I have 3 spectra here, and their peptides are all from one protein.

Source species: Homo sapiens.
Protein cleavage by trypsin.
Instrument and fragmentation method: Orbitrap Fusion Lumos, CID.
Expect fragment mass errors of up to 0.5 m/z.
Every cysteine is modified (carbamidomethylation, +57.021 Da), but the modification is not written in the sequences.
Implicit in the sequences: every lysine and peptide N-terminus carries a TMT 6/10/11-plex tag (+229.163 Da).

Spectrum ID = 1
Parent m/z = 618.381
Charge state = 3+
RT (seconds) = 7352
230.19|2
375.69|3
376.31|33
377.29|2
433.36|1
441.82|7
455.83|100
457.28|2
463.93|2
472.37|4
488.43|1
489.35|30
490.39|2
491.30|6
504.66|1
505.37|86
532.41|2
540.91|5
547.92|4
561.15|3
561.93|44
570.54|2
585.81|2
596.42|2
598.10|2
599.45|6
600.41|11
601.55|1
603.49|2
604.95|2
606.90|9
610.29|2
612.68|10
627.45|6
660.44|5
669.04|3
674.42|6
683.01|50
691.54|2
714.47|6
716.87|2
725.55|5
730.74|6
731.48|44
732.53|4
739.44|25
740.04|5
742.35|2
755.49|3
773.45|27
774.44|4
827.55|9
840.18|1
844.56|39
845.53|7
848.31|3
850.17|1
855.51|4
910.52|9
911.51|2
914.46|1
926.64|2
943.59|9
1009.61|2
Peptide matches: {"LETSLHVLNQIK": "99%"}
Interpreted peaks: y1 at 376.31, y1 13C at 377.29, b6^2+ at 455.83, y2 at 489.35, y2 13C at 490.39, b7^2+ at 505.37, y7^2+ at 540.91, b8^2+ at 561.93, y3-H2O at 599.45, y3-NH3 at 600.41, y3-NH3 13C at 601.55, precursor-H2O^3+ at 612.68, b4 at 660.44, b10^2+ at 683.01, y10^2+ at 691.54, y4-NH3 at 714.47, y4 at 731.48, y4 13C at 732.53, b11^2+ at 739.44, b5-H2O at 755.49, b5 at 773.45, b5 13C at 774.44, y5-NH3 at 827.55, y5 at 844.56, y5 13C at 845.53, b6 at 910.52, b6 13C at 911.51, y6 at 943.59, b7 at 1009.61

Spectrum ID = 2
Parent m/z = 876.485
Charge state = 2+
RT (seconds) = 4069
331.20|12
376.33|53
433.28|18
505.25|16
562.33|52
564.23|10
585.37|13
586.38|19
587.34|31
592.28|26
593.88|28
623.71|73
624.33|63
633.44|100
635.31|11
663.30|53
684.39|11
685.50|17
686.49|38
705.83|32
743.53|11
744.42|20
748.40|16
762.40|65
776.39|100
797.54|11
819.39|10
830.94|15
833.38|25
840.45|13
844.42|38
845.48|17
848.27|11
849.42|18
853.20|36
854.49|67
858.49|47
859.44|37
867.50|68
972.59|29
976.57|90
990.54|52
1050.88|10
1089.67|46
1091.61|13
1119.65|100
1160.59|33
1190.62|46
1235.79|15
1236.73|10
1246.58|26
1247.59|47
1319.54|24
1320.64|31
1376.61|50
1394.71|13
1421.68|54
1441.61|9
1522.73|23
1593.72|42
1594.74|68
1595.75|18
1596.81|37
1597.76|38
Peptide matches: {"TTCALTLEAGEK": "99%"}
Interpreted peaks: b1 at 331.20, y1 at 376.33, y2 at 505.25, y3 at 562.33, a3 at 564.23, b3 at 592.28, y4 at 633.44, a4 at 635.31, b4 at 663.30, y5-H2O at 744.42, a5 at 748.40, y5 at 762.40, b5 at 776.39, a6 at 849.42, precursor-H2O^2+ at 867.50, b7-H2O at 972.59, y7 at 976.57, b7 at 990.54, y8 at 1089.67, a8 at 1091.61, b8 at 1119.65, y9 at 1160.59, b9 at 1190.62, b10 at 1247.59, y10 at 1320.64, b11 at 1376.61, y11 at 1421.68

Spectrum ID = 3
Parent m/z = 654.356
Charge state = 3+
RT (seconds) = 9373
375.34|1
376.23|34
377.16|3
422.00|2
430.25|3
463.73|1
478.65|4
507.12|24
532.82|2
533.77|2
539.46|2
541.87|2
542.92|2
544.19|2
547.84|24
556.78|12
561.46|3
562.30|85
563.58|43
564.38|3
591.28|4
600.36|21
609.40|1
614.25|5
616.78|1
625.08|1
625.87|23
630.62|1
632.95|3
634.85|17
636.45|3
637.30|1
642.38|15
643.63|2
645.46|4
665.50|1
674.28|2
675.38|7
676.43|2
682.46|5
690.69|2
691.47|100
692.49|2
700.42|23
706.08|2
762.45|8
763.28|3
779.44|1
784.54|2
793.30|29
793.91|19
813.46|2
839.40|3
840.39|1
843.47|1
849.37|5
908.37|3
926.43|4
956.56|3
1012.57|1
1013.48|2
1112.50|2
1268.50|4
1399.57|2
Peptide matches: {"AEPSPQSWSSLWK": "99%"}
Interpreted peaks: y1 at 376.23, y1 13C at 377.16, b2 at 430.25, b8-H2O^2+ at 547.84, b8^2+ at 556.78, y2 at 562.30, b9-H2O^2+ at 591.28, b9^2+ at 600.36, b4 at 614.25, y8^2+ at 625.87, b10-H2O^2+ at 634.85, y3 at 675.38, y3 13C at 676.43, b11-H2O^2+ at 691.47, b11^2+ at 700.42, y4 at 762.45, y4 13C at 763.28, b12-H2O^2+ at 784.54, b12^2+ at 793.30, b6 at 839.40, b6 13C at 840.39, y5 at 849.37, b7-H2O at 908.37, b7 at 926.43, b8 at 1112.50, b10-H2O at 1268.50

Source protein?
Nesprin-2 (SYNE2, Q8WXH0).